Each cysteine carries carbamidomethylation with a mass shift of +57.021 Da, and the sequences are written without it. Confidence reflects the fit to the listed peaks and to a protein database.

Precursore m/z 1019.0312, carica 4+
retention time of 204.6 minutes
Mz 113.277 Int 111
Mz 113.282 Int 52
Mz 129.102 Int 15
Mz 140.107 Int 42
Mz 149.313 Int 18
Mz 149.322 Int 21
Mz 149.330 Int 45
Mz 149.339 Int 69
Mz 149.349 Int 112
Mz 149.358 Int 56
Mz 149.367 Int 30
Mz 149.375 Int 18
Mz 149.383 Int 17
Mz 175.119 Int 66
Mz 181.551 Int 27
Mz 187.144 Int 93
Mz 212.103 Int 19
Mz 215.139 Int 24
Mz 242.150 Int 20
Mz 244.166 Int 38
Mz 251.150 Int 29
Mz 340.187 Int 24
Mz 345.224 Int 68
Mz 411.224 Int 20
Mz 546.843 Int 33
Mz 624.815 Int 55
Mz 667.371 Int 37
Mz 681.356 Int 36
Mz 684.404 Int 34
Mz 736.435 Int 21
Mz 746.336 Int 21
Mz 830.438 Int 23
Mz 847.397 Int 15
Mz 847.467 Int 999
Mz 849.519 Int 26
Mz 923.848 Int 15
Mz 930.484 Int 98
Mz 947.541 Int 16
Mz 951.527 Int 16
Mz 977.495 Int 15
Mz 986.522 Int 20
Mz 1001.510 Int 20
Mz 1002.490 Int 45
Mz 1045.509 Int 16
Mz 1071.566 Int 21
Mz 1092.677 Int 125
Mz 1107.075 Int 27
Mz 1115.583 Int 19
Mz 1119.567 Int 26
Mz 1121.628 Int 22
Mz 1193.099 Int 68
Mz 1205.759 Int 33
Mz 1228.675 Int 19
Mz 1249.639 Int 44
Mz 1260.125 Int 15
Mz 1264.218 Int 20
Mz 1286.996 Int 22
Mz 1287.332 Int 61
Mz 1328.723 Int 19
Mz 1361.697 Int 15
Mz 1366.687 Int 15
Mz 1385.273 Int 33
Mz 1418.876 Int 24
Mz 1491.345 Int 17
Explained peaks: 930.484 (y7), 1045.509 (y8), 1071.566 (y18^2), 1107.075 (y19^2), 1193.099 (y21^2), 1249.639 (y22^2), 1286.996 (y34^3), 215.139 (b2), 1115.583 (b21^2), 1228.675 (b23^2), 129.102 (y1-H2O), 977.495 (y16-H2O^2), 187.144 (a2), 1287.332 (y34^3 13C)
Likeliest peptide: TLPTLQELHLSDNLLGDAGLQLLCEGLLDPQCRLEK (90%)
Modifications: only the fixed ones; Mass error: -0.4 ppm; Intensity explained: 17%; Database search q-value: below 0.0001; Taxon: Homo sapiens; Order not shown by the fragments: T1-L2, P3-L14, G16-D17, G19-Q21, C24-L28, P30-K36

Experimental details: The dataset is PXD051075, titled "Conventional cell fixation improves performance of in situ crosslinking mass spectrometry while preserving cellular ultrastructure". Organisms in this study: Escherichia coli and Homo sapiens. Conditions of this sample: strain: A549; material: cells; treatment: no fixation; dose: 1 mM labeling reagent; time: 30 min labeling; medium: Ham's F-12K with 10% FBS. Enzyme used for proteolysis: trypsin. Spectra from Orbitrap Eclipse, fragmentation method HCD.